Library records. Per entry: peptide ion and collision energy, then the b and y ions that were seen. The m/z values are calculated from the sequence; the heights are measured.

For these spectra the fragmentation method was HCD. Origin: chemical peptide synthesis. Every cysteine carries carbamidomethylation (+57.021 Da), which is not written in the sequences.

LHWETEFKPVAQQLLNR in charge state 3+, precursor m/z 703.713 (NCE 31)
175.119 (110) y1
251.150 (980) b2
289.162 (30) y2
402.246 (60) y3
437.230 (220) b3
515.330 (90) y4
519.806 (270) y9^2+
566.272 (80) b4
583.854 (70) y10^2+
643.389 (100) y5
657.388 (30) y11^2+
667.320 (60) b5
771.447 (150) y6
772.433 (170) y13^2+
796.362 (100) b6
836.954 (120) y14^2+
842.484 (300) y7
929.994 (420) y15^2+
1038.605 (1000) y9
1166.700 (80) y10
1313.769 (30) y11

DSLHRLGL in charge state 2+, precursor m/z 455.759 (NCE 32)
132.102 (40) y1
189.123 (50) y2
203.066 (110) b2
298.187 (510) y5^2+
302.207 (20) y3
305.159 (80) b5^2+
354.729 (200) y6^2+
361.701 (20) b6^2+
390.212 (70) b7^2+
398.245 (140) y7^2+
453.209 (30) b4
458.309 (340) y4
595.367 (1000) y5
609.310 (80) b5
708.452 (210) y6
779.416 (20) b7
795.484 (20) y7

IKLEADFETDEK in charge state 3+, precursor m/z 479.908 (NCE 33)
147.113 (260) y1
242.186 (180) b2
246.619 (20) y4^2+
276.155 (720) y2
278.179 (10) b5^2+
335.692 (70) b6^2+
355.270 (70) b3
384.674 (10) y6^2+
391.182 (320) y3
484.313 (70) b4
492.230 (1000) y4
555.350 (90) b5
621.273 (720) y5
662.817 (60) y11^2+
670.377 (460) b6
768.341 (280) y6
817.445 (110) b7
883.368 (90) y7
954.405 (60) y8
1083.448 (40) y9
1196.532 (10) y10

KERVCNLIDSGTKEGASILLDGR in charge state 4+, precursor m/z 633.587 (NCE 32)
175.119 (298) y1
230.629 (43) y4^2+
232.140 (1000) y2
258.145 (106) b2
287.171 (128) y5^2+
337.176 (21) b5^2+
347.167 (426) y3
394.198 (234) b6^2+
450.740 (915) b7^2+
460.251 (766) y4
507.282 (340) b8^2+
544.279 (64) b14^3+
544.625 (43) y16^3+
563.286 (43) b15^3+
564.795 (234) b9^2+
573.336 (766) y5
579.828 (149) y11^2+
608.311 (43) b10^2+
620.334 (64) y18^3+
630.351 (64) y12^2+
636.822 (43) b11^2+
658.862 (85) y13^2+
673.345 (64) b5
686.420 (128) y6
691.365 (21) b19^3+
702.378 (362) y14^2+
751.393 (128) b13^2+
759.892 (894) y15^2+
773.452 (255) y7
786.409 (43) b22^3+
787.388 (213) b6
801.748 (170) y22^3+
815.914 (43) b14^2+
816.434 (298) y16^2+
844.489 (85) y8
879.944 (64) b16^2+
900.472 (192) b7
901.510 (404) y9
923.460 (170) b17^2+
980.002 (106) b18^2+
1013.556 (43) b8
1030.553 (234) y10
1128.583 (106) b9
1158.648 (43) y11

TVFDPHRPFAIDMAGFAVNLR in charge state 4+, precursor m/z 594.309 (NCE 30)
175.119 (174) y1
201.123 (348) b2
286.679 (29) y5^2+
288.203 (72) y2
348.192 (14) b3
360.214 (29) y6^2+
402.246 (464) y3
463.219 (116) b4
466.238 (14) b12^3+
501.314 (855) y4
549.280 (29) b9^2+
572.352 (1000) y5
584.799 (130) b10^2+
639.337 (29) y12^2+
641.341 (87) b11^2+
698.854 (1000) b12^2+
719.420 (188) y6
764.374 (304) b13^2+
776.441 (464) y7
799.893 (203) b14^2+
828.404 (609) b15^2+
847.478 (116) y8
853.432 (101) b7
901.938 (72) b16^2+
1396.701 (29) b12

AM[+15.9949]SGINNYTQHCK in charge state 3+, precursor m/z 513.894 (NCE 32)
147.113 (110) y1
219.080 (460) b2
306.112 (70) b3
307.143 (510) y2
337.158 (80) y5^2+
363.133 (50) b4
418.690 (110) y6^2+
444.202 (540) y3
475.711 (100) y7^2+
476.217 (120) b5
532.733 (480) y8^2+
572.261 (270) y4
589.275 (190) y9^2+
590.260 (80) b6
617.785 (330) y10^2+
661.301 (920) y11^2+
673.309 (1000) y5
704.303 (70) b7
734.819 (60) y12^2+
836.372 (360) y6
950.415 (290) y7
1064.458 (370) y8

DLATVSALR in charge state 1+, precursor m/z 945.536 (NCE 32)
175.119 (520) y1
229.118 (180) b2
288.203 (60) y2
300.155 (220) b3
359.240 (70) y3
401.203 (300) b4
446.272 (80) y4
500.271 (70) b5
545.341 (60) y5
587.304 (70) b6
646.388 (30) y6
658.341 (40) b7
717.425 (50) y7
771.425 (20) b8
830.509 (1000) y8

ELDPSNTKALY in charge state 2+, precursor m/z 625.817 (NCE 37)
182.081 (1000) y1
243.134 (214) b2
295.165 (250) y2
358.161 (60) b3
366.202 (24) y3
447.240 (357) y8^2+
494.297 (345) y4
595.345 (202) y5
709.388 (155) y6
757.336 (48) b7
796.420 (345) y7
885.431 (24) b8
893.473 (440) y8
956.468 (143) b9
1008.500 (60) y9
1069.552 (36) b10

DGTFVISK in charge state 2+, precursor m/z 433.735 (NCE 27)
147.113 (270) y1
173.056 (280) b2
234.145 (1000) y2
274.103 (210) b3
297.186 (80) y5^2+
347.229 (670) y3
347.710 (90) y6^2+
421.172 (60) b4
446.297 (790) y4
520.240 (70) b5
593.366 (760) y5
694.413 (330) y6
751.435 (170) y7

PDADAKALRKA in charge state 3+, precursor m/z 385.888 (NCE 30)
213.087 (230) b2
218.150 (190) y2
244.171 (10) y4^2+
279.690 (80) y5^2+
284.124 (140) b3
335.164 (10) b7^2+
343.737 (190) y6^2+
374.251 (80) y3
379.256 (460) y7^2+
399.151 (430) b4
436.769 (130) y8^2+
470.188 (40) b5
472.288 (210) y9^2+
487.335 (340) y4
529.801 (570) y10^2+
558.372 (1000) y5
686.467 (130) y6
757.504 (60) y7
872.531 (40) y8

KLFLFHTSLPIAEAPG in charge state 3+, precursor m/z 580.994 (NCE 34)
173.092 (1000) y2
242.186 (20) b2
244.129 (70) y3
487.777 (20) b8^2+
544.319 (70) b9^2+
592.845 (120) b10^2+
649.387 (80) b11^2+
684.906 (70) b12^2+
749.427 (30) b13^2+
786.466 (20) b6
1087.630 (60) b9

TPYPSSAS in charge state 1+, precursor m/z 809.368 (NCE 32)
177.087 (10) y2
199.108 (170) b2
264.119 (50) y3
351.151 (50) y4
362.171 (170) b3
448.204 (1000) y5
459.224 (60) b4
546.256 (40) b5
611.267 (210) y6
633.288 (20) b6
704.325 (30) b7
708.320 (60) y7